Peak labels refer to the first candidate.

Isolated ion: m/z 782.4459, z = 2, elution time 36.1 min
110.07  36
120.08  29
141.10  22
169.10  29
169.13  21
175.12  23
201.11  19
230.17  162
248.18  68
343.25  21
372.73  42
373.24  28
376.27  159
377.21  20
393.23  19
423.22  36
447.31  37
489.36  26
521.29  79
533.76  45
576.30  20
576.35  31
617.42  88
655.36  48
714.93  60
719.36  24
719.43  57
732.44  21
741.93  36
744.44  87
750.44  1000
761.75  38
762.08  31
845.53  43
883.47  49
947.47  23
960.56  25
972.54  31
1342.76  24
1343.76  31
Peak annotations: y1 (376.27) | y2 (489.36) | y3 (617.42) | y4 (732.44) | y5 (845.53) | y6 (960.56) | b1 (377.21) | b4 (719.36) | b6 (947.47) | b4-CH4SO (655.36) | b6-CH4SO (883.47) | parent-CH4SO(2+) (750.44) | tag ion (230.17)
Peptide call: [TMT6plex]-M[Oxidation]NIDIDQLK[TMT6plex], 99%
PTMs: a TMT 6/10/11-plex tag on the N-terminus, oxidation on M1 and a TMT 6/10/11-plex tag on K9 | Elemental formula: C62[13C]8H120N14[15N]2O21S | Backbone bonds with an ion: 7 of 8 | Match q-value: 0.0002 | Neutral mass: 1562.877 Da | Residues the ladder does not order: N2-I3

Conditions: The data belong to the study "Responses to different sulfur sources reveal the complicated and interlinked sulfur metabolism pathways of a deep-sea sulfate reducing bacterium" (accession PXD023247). The specimen is from Oceanidesulfovibrio marinus. Sample details: run type: fraction series; strain: CS1; material: cells. Digested with trypsin. Fragment spectra were generated by HCD and measured on Q Exactive Plus.